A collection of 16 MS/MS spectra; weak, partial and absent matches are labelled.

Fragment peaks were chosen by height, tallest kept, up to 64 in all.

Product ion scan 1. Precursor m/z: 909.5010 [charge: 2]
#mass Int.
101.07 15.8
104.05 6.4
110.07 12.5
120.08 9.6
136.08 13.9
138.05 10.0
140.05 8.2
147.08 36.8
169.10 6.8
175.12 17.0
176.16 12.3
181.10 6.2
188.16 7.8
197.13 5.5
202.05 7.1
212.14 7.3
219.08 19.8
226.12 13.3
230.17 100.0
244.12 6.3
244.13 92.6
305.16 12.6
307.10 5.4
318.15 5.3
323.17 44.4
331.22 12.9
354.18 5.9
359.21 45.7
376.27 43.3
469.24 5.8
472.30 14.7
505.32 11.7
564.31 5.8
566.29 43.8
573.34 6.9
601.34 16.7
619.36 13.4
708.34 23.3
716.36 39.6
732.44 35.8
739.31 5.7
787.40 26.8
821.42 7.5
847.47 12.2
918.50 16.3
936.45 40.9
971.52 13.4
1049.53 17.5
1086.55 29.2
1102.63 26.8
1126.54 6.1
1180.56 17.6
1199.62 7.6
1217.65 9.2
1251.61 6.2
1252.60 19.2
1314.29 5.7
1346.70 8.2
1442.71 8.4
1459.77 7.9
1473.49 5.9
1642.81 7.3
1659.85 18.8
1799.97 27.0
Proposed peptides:
  [TMT6plex]-ELEDALADLNQ[Deamidated]K[TMT6plex] (confident)
Modifications: a TMT 6/10/11-plex tag on the N-terminus, deamidation on Q11 and a TMT 6/10/11-plex tag on K12 | Monoisotopic mass: 1816.9824 Da | Matched intensity: 44% | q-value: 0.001
Annotated peaks: 230.17 cleaved tag, 359.21 b1+, 376.27 y1+, 716.36 b4+, 732.44 y4+, 1086.55 b8+, 1102.63 y8+, 787.40 b5+, 601.34 b3+, 918.50 y6+, 472.30 b2+, 619.36 y3+, 971.52 b7+, 331.22 a1+, 847.47 y5+, 505.32 y2+, 1217.65 y9+, 1442.71 b11+, 1346.70 y10+, 1459.77 y11+, 1199.62 b9+, 573.34 a3+

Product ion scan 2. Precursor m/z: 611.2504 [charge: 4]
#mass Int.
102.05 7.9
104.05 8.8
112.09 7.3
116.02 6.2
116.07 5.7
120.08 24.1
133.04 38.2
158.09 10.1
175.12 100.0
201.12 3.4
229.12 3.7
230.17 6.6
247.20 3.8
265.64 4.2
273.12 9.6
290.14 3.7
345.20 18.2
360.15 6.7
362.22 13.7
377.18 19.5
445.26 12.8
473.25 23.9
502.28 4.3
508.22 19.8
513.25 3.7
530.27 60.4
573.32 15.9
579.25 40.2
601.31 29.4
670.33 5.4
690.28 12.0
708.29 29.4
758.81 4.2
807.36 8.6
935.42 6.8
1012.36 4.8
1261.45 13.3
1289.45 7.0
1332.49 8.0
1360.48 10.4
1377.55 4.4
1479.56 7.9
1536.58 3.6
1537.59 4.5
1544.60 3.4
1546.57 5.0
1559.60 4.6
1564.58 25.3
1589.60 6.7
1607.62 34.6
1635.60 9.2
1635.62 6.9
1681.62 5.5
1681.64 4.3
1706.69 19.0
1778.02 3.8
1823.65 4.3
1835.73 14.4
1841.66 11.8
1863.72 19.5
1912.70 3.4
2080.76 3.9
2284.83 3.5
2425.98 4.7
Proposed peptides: unknown

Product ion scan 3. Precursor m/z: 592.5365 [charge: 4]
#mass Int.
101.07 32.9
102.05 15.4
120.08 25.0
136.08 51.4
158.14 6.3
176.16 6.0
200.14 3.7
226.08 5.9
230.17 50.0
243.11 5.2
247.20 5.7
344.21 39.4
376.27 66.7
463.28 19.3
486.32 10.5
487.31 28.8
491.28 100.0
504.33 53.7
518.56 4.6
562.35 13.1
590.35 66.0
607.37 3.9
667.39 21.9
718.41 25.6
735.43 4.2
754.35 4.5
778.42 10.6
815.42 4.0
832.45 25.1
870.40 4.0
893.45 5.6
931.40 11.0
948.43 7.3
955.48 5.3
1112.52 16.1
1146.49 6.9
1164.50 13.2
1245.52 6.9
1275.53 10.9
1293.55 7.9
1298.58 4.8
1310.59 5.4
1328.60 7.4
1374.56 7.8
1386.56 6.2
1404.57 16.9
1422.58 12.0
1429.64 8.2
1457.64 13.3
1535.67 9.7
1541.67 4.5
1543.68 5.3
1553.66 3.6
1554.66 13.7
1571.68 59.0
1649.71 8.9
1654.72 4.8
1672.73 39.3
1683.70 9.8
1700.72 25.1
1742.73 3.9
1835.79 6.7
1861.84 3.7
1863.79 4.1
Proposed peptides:
  [TMT6plex]-NFVQNIEESENEYQK[TMT6plex] and a potassium ion in place of a proton (+37.956 Da), position not fixed by the fragments (fairly confident)
Annotated peaks: 491.28 b2+, 376.27 y1+, 590.35 b3+, 1571.68 b11+, 504.33 y2+, 136.08 Imm-Y, 230.17 cleaved tag, 344.21 b1+, 1672.73 a12+, 101.07 Imm-Q, 487.31 y2-NH3+, 718.41 b4+, 832.45 b5+, 1700.72 b12+, 120.08 Imm-F, 667.39 y3+, 463.28 a2+, 1404.57 y9-H2O+, 102.05 Imm-E, 1554.66 b11-NH3+, 1457.64 b10+, 562.35 a3+, 1422.58 y9+, 1275.53 y8-H2O+, 778.42 y4-H2O+, 486.32 y2-H2O+, 1683.70 b12-NH3+, 1535.67 y10+, 1649.71 y11+, 1429.64 a10+, 1293.55 y8+, 1328.60 b9+, 1835.79 a13+, 893.45 y5-NH3+, 1310.59 b9-H2O+, 1543.68 a11+, 243.11 internal QN, 1863.79 b13+, 815.42 b5-NH3+, 1553.66 b11-H2O+

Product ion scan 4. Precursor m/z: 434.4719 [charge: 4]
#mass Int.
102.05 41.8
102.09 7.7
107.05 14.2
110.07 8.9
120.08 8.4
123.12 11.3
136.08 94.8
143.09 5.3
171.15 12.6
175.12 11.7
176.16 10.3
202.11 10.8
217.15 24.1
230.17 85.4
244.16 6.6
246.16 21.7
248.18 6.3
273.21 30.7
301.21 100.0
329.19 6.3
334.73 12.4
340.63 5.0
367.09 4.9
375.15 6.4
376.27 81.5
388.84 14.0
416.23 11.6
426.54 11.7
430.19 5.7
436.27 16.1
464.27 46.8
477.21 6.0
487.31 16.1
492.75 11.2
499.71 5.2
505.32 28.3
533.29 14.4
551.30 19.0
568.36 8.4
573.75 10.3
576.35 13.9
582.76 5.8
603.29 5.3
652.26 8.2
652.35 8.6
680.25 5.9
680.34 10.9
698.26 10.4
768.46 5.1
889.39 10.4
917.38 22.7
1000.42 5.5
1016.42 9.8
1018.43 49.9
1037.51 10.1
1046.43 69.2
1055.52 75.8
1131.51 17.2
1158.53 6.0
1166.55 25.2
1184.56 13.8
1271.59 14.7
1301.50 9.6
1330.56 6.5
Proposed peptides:
  [TMT6plex]-AYSEAQEIAEK[TMT6plex] and a calcium ion in place of two protons (+37.947 Da), position not fixed by the fragments (fairly confident)
Annotated peaks: 301.21 b1+, 136.08 Imm-Y, 230.17 cleaved tag, 376.27 y1+, 1055.52 y7+, 1046.43 b7+, 1018.43 a7+, 464.27 b2+, 102.05 Imm-E, 273.21 a1+, 505.32 y2+, 1166.55 y8-H2O+, 551.30 b3+, 436.27 a2+, 487.31 y2-H2O+, 1271.59 y9+, 533.29 b3-H2O+, 576.35 y3+, 1184.56 y8+, 492.75 y6++, 680.34 b4+, 1037.51 y7-H2O+, 652.35 a4+, 244.16 y2-H2O++, 367.09 internal AQE[Cation:Ca]

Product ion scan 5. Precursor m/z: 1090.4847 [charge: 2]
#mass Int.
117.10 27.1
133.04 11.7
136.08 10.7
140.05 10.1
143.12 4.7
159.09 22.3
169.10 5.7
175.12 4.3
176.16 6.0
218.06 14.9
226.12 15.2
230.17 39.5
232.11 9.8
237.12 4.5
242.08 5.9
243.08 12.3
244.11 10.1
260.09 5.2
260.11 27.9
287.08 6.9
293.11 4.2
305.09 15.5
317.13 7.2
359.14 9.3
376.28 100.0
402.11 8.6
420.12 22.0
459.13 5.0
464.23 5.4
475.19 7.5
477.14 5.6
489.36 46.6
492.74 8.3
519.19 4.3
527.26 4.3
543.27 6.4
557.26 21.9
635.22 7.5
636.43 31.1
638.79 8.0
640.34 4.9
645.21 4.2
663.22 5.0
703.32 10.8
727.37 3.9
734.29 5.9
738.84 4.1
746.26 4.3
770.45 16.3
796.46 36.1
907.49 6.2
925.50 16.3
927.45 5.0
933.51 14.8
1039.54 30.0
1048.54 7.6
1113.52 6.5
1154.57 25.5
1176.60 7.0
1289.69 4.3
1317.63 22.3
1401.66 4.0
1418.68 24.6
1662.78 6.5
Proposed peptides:
  VC[Carbamidomethyl]GSDGWTYDNEC[Carbamidomethyl]FLK[TMT6plex] (confident)
Modifications: carbamidomethylation on C2, carbamidomethylation on C13 and a TMT 6/10/11-plex tag on K16 | Monoisotopic mass: 2178.9553 Da | Matched intensity: 66% | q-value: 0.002
Annotated peaks: 376.28 y1+, 489.36 y2+, 230.17 cleaved tag, 796.46 y4+, 636.43 y3+, 1039.54 y6+, 260.11 b2+, 1154.57 y7+, 1418.68 y9+, 159.09 Imm-W, 1317.63 y8+, 420.12 internal C[Carbamidomethyl]GSD, 925.50 y5+, 305.09 internal C[Carbamidomethyl]GS, 218.06 internal C[Carbamidomethyl]G, 133.04 Imm-C(cam), 136.08 Imm-Y, 244.11 internal GW, 232.11 a2+, 359.14 internal DGW, 317.13 b3+, 287.08 internal C[Carbamidomethyl]GS-H2O, 907.49 y5-H2O+, 242.08 internal GSD-H2O, 260.09 internal GSD, 519.19 b5+, 1401.66 y9-NH3+

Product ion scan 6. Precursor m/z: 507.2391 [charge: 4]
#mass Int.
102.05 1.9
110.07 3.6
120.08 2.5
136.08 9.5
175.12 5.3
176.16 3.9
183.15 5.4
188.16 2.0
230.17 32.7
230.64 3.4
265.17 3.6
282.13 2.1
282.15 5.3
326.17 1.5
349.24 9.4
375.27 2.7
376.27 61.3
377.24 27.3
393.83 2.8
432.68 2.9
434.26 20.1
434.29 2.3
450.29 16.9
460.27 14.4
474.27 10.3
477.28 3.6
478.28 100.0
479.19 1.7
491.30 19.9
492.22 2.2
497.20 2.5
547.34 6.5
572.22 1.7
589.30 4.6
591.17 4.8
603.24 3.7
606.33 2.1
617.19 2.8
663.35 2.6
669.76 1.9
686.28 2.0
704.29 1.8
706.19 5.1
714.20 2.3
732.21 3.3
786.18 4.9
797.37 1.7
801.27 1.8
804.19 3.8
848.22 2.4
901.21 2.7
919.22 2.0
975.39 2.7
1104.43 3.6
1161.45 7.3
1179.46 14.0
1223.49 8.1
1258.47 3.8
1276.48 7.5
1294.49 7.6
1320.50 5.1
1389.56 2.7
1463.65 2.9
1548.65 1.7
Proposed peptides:
  [TMT6plex]-FTPLDTEEYGDDK[TMT6plex] and a calcium ion in place of two protons (+37.947 Da), position not fixed by the fragments (fairly confident)
Annotated peaks: 478.28 b2+, 376.27 y1+, 230.17 cleaved tag, 377.24 b1+, 491.30 y2+, 450.29 a2+, 460.27 b2-H2O+, 474.27 y2-NH3+, 136.08 Imm-Y, 349.24 a1+, 1223.49 y8+, 547.34 a3+, 1320.50 y9-H2O+, 589.30 y3-NH3+, 603.24 y8-H2O++, 1104.43 y7-H2O+, 975.39 y6-H2O+, 663.35 y4+, 120.08 Imm-F, 497.20 y6++, 606.33 y3+, 102.05 Imm-E, 669.76 y9++, 1548.65 y11+, 326.17 internal PLD

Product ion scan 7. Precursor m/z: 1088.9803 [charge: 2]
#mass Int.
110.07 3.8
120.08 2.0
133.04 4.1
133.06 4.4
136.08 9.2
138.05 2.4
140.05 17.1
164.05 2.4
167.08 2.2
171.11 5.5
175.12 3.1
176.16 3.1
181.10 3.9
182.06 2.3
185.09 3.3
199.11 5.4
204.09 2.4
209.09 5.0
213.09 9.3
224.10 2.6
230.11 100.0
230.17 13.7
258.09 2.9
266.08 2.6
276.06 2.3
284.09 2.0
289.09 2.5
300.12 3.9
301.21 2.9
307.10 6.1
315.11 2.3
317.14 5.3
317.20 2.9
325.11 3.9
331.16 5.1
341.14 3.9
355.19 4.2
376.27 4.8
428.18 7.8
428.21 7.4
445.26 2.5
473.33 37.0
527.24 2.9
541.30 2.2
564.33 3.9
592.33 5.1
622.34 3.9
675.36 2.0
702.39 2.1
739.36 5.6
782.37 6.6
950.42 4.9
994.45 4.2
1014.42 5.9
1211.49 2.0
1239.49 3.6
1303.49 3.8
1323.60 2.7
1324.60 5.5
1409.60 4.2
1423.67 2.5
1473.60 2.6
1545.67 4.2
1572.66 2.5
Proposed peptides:
  [TMT6plex]-AGSFM[Oxidation]C[Carbamidomethyl]DC[Carbamidomethyl]EIGYLPTPN (confident)
Modifications: a TMT 6/10/11-plex tag on the N-terminus, oxidation on M5, carbamidomethylation on C6 and carbamidomethylation on C8 | Monoisotopic mass: 2175.9478 Da | Matched intensity: 56% | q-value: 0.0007
Annotated peaks: 230.11 y2+, 230.17 cleaved tag, 213.09 y2-NH3+, 136.08 Imm-Y, 428.21 y4+, 1014.42 b7+, 739.36 b5+, 171.11 internal IG, 199.11 internal PT, 592.33 b4+, 331.16 y3+, 950.42 b7-CH4SO+, 133.06 y1+, 1409.60 b11-CH4SO+, 133.04 Imm-C(cam), 181.10 internal PT-H2O, 564.33 a4+, 1303.49 b9+, 1239.49 b9-CH4SO+, 301.21 b1+, 1473.60 b11+, 445.26 b3+, 1572.66 b12-CH4SO+, 276.06 internal C[Carbamidomethyl]D, 541.30 y5+, 675.36 b5-CH4SO+, 120.08 Imm-F

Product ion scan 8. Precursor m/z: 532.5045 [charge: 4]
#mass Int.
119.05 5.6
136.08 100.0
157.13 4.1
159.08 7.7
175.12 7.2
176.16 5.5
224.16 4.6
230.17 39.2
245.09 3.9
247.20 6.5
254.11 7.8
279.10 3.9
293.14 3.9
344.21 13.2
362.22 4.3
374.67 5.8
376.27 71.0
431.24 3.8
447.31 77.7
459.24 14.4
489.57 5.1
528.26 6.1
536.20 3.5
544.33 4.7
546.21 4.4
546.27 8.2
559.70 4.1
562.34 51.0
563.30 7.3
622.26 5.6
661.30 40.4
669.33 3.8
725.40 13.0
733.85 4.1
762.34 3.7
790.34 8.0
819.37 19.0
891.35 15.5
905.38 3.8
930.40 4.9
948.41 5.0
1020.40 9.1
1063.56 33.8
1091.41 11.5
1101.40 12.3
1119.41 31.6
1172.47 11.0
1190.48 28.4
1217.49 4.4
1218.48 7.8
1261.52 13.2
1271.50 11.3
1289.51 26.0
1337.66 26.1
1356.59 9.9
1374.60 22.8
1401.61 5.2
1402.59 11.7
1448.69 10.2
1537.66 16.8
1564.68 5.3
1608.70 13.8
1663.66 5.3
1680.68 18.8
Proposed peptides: not identified

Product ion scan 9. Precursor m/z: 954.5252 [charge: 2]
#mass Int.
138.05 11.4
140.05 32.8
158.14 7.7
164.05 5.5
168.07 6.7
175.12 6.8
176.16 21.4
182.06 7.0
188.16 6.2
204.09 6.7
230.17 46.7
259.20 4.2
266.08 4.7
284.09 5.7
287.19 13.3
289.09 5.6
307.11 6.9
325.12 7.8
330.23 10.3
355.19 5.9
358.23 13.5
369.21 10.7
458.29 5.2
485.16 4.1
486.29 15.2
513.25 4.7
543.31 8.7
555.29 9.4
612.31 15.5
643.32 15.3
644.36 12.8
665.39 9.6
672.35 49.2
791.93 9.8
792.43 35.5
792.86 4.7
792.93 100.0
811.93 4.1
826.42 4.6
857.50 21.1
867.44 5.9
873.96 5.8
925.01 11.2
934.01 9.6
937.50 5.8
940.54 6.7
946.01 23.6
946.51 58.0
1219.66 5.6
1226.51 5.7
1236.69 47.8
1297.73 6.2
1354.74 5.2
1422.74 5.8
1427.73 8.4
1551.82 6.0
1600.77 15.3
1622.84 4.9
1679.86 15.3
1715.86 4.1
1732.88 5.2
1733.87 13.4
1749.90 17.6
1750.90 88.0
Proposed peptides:
  [TMT6plex]-GAQGEP[Oxidation]GPK[TMT6plex]GP[Oxidation]P[Oxidation]GPR (doubtful)
  [TMT6plex]-GAQGEP[Oxidation]GPK[TMT6plex]GPP[Oxidation]GP[Oxidation]R (doubtful)
  [TMT6plex]-GAQGEPGP[Oxidation]K[TMT6plex]GP[Oxidation]P[Oxidation]GPR (doubtful)
  [TMT6plex]-GAQGEPGP[Oxidation]K[TMT6plex]GPP[Oxidation]GP[Oxidation]R (doubtful)
Same sequence; the site is what is uncertain.
Annotated peaks for the leading candidate: 672.35 b5+, 1236.69 y10+, 230.17 cleaved tag, 946.01 parent-NH3++, 612.31 y6+, 486.29 b3+, 358.23 b2+, 287.19 b1+, 330.23 a2+, 555.29 y5+, 543.31 b4+, 175.12 y1+, 1422.74 y12+, 1219.66 y10-NH3+, 458.29 a3+, 259.20 a1+

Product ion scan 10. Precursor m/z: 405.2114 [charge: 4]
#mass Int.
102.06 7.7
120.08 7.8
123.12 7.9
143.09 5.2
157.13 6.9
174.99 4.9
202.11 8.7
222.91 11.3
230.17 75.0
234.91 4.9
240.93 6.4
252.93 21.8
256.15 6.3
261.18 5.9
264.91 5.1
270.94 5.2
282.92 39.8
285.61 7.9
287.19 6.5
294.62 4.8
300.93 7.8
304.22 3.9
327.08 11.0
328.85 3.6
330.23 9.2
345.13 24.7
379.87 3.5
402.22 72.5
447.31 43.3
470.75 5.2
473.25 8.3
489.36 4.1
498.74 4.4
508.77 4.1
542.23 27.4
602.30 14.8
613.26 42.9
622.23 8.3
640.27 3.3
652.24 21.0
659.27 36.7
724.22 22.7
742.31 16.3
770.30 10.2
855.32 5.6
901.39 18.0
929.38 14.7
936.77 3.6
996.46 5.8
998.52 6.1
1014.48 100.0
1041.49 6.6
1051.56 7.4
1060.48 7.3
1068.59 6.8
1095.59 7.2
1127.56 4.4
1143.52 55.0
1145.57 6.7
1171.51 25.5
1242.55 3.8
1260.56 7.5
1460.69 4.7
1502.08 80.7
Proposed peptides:
  [TMT6plex]-GDAEAFAIEAK[TMT6plex], carrying a calcium ion in place of two protons (+37.947 Da) at an undetermined site (fairly confident)
Annotated peaks: 230.17 cleaved tag, 402.22 b2+, 1143.52 a9+, 447.31 y2+, 1171.51 b9+, 602.30 b4+, 473.25 b3+, 120.08 Imm-F, 102.06 Imm-E, 1145.57 y8+, 287.19 b1+, 998.52 y7-H2O+, 1127.56 y8-H2O+, 508.77 y7++, 1242.55 b10+

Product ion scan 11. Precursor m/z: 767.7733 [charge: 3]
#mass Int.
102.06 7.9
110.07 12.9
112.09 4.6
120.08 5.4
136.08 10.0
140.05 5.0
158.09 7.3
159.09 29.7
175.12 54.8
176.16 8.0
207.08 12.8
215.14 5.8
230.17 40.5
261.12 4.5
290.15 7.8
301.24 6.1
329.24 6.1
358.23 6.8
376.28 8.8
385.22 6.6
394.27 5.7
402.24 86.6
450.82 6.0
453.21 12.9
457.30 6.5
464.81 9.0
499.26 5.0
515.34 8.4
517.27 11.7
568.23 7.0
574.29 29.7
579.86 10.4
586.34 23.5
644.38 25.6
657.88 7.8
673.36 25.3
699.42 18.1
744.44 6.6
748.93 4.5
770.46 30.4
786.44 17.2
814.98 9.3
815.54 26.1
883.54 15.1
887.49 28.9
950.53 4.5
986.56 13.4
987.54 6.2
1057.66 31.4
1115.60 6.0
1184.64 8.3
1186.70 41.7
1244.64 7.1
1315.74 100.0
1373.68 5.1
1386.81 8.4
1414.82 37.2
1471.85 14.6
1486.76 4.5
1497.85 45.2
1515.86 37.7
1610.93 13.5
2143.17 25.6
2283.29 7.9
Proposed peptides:
  [TMT6plex]-VK[TMT6plex]ELEEEVTLVGN[Deamidated]NLR (confident)
Modifications: a TMT 6/10/11-plex tag on the N-terminus, a TMT 6/10/11-plex tag on K2 and deamidation on N13 | Monoisotopic mass: 2300.2993 Da | Matched intensity: 67% | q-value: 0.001
Annotated peaks: 1315.74 b7+, 402.24 y3+, 175.12 y1+, 1497.85 b9-H2O+, 1186.70 b6+, 230.17 cleaved tag, 1515.86 b9+, 1414.82 b8+, 1057.66 b5+, 574.29 y5+, 887.49 y8+, 815.54 b3+, 673.36 y6+, 786.44 y7+, 1610.93 b10-H2O+, 986.56 y9+, 517.27 y4+, 814.98 b10++, 464.81 b4++, 1386.81 a8+, 102.06 Imm-E, 158.09 y1-NH3+, 1244.64 y11+, 385.22 y3-NH3+, 329.24 b1+, 301.24 a1+, 1115.60 y10+, 215.14 internal TL, 1373.68 y12+, 499.26 y4-H2O+, 112.09 Imm-R-NH3, 950.53 b13++, 1486.76 y13+

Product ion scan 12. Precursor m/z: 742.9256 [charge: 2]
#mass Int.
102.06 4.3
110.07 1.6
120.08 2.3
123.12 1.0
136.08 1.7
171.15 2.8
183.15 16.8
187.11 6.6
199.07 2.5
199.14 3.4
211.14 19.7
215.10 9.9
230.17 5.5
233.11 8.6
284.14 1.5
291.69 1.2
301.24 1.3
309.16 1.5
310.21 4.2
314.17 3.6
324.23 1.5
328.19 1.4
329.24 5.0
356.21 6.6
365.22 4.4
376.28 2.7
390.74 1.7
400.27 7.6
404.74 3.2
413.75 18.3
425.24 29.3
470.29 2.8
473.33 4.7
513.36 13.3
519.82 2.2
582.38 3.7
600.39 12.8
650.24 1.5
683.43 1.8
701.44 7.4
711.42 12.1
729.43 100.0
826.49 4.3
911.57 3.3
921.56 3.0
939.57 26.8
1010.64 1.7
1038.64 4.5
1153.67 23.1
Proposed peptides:
  [TMT6plex]-VALSEPLVDVVD (confident)
Modifications: a TMT 6/10/11-plex tag on the N-terminus | Monoisotopic mass: 1483.8337 Da | Matched intensity: 83% | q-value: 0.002
Annotated peaks: 729.43 b5+, 425.24 internal PLVD, 939.57 b7+, 1153.67 b9+, 211.14 internal PL, 183.15 internal PL-CO, 513.36 b3+, 600.39 b4+, 711.42 b5-H2O+, 215.10 y2-H2O+, 233.11 y2+, 400.27 b2+, 701.44 a5+, 230.17 cleaved tag, 329.24 b1+, 1038.64 b8+, 826.49 b6+, 102.06 Imm-E, 310.21 internal PLV, 582.38 b4-H2O+, 314.17 y3-H2O+, 199.14 internal VV, 911.57 a7+, 921.56 b7-H2O+, 171.15 internal VV-CO, 1010.64 a8+, 328.19 internal LVD, 301.24 a1+

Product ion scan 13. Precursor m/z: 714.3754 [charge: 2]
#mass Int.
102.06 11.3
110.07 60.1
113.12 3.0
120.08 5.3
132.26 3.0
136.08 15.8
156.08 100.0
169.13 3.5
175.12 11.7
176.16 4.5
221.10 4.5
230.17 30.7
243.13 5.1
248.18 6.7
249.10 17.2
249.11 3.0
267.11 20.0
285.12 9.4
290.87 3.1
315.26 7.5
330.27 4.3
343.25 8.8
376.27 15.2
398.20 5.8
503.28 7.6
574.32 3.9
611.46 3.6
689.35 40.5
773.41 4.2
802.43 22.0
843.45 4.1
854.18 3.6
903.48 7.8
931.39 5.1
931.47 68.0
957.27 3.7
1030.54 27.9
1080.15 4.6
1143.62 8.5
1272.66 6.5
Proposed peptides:
  [TMT6plex]-IC[Carbamidomethyl]ADLEVLEH (confident)
Modifications: a TMT 6/10/11-plex tag on the N-terminus and carbamidomethylation on C2 | Monoisotopic mass: 1426.7329 Da | Matched intensity: 78% | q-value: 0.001
Annotated peaks: 156.08 y1+, 931.47 b6+, 110.07 Imm-H, 689.35 b4+, 230.17 cleaved tag, 1030.54 b7+, 802.43 b5+, 267.11 y2-H2O+, 102.06 Imm-E, 285.12 y2+, 343.25 b1+, 1143.62 b8+, 903.48 a6+, 503.28 b2+, 315.26 a1+, 1272.66 b9+, 398.20 y3+, 243.13 internal LE, 574.32 b3+

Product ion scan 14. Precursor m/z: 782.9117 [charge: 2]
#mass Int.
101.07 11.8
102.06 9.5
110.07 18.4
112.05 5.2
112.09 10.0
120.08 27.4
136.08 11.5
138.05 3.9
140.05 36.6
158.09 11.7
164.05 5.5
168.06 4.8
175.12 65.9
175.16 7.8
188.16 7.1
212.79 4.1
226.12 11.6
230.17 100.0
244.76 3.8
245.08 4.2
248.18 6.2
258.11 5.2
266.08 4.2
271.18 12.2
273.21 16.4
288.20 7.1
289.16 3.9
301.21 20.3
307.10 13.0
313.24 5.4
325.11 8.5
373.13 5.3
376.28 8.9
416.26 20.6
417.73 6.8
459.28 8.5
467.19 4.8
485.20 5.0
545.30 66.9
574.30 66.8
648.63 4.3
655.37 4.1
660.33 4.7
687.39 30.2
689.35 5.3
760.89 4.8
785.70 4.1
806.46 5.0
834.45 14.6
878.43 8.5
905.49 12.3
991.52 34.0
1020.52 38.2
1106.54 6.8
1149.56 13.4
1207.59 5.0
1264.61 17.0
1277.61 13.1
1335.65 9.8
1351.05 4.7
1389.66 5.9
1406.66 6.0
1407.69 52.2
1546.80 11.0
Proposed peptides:
  [TMT6plex]-AGTDIFADEQIR (confident)
Modifications: a TMT 6/10/11-plex tag on the N-terminus | Monoisotopic mass: 1563.8096 Da | Matched intensity: 69% | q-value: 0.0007
Annotated peaks: 230.17 cleaved tag, 545.30 y4+, 574.30 b4+, 175.12 y1+, 1020.52 b8+, 991.52 y8+, 687.39 b5+, 120.08 Imm-F, 416.26 y3+, 301.21 b1+, 1264.61 y11+, 273.21 a1+, 834.45 b6+, 1149.56 b9+, 1277.61 b10+, 905.49 b7+, 271.18 y2-NH3+, 101.07 Imm-Q, 158.09 y1-NH3+, 112.09 Imm-R-NH3, 102.06 Imm-E, 878.43 y7+, 459.28 b3+, 288.20 y2+, 1106.54 y9+, 373.13 internal DEQ, 258.11 internal EQ, 806.46 a6+, 1207.59 y10+, 660.33 y5+, 245.08 internal DE

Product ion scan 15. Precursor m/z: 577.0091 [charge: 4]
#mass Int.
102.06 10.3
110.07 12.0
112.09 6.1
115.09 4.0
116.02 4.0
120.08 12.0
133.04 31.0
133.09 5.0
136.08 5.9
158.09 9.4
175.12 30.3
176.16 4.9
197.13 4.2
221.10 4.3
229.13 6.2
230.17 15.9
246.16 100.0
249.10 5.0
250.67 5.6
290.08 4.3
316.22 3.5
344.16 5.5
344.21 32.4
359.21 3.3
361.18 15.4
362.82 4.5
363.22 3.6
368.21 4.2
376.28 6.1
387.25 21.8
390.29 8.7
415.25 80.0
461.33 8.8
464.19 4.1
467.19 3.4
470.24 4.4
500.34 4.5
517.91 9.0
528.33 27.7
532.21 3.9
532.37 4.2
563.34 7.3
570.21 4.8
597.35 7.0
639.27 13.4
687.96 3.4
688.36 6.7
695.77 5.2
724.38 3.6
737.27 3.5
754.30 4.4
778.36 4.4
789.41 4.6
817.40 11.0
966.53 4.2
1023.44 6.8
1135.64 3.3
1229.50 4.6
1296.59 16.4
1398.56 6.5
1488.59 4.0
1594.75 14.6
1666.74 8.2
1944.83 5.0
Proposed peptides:
  [TMT6plex]-NAIC[Carbamidomethyl]EVC[Carbamidomethyl]PILNDYDDAR, carrying a calcium ion in place of two protons (+37.947 Da) at an undetermined site (fairly confident)
Annotated peaks: 246.16 y2+, 415.25 b2+, 344.21 b1+, 133.04 Imm-C(cam), 175.12 y1+, 528.33 b3+, 387.25 a2+, 230.17 cleaved tag, 361.18 y3+, 639.27 y5+, 817.40 b5+, 102.06 Imm-E, 158.09 y1-NH3+, 1666.74 b12+, 688.36 b4+, 229.13 y2-NH3+, 112.09 Imm-R-NH3, 136.08 Imm-Y, 344.16 y3-NH3+, 1944.83 b14+, 789.41 a5+, 1229.50 y10+, 500.34 a3+, 470.24 internal VC[Carbamidomethyl]PI, 290.08 internal C[Carbamidomethyl]E, 1488.59 y12+, 316.22 a1+

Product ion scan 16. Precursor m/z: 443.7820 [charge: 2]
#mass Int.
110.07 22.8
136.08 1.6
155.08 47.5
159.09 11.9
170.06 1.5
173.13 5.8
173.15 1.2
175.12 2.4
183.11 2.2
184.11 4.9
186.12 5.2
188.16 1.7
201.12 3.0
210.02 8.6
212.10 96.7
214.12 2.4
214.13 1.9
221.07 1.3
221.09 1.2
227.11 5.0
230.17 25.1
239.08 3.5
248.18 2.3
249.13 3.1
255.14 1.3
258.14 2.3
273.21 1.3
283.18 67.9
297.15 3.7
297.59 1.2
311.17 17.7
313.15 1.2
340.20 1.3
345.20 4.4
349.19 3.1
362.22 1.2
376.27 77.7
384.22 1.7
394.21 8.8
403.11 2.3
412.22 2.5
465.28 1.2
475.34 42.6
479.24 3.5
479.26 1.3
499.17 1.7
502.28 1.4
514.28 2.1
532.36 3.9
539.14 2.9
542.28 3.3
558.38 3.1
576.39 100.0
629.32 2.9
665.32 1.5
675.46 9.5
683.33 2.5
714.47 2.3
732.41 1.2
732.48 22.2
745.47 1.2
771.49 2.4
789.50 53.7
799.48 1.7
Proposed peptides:
  PGGVTVK[TMT6plex] (confident)
Modifications: a TMT 6/10/11-plex tag on K7 | Monoisotopic mass: 885.5487 Da | Matched intensity: 82% | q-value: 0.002
Annotated peaks: 576.39 y3+, 212.10 b3+, 376.27 y1+, 283.18 a4+, 789.50 y6+, 155.08 b2+, 475.34 y2+, 230.17 cleaved tag, 732.48 y5+, 311.17 b4+, 675.46 y4+, 394.21 b5-H2O+, 173.13 internal VT-CO, 184.11 a3+, 558.38 y3-H2O+, 201.12 internal VT, 412.22 b5+, 771.49 y6-H2O+, 214.12 internal GGV, 258.14 internal GVT, 714.47 y5-H2O+, 183.11 internal VT-H2O, 384.22 a5+

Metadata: organism=Nematostella vectensis. The digesting enzyme was trypsin. The peptides were measured on Q Exactive.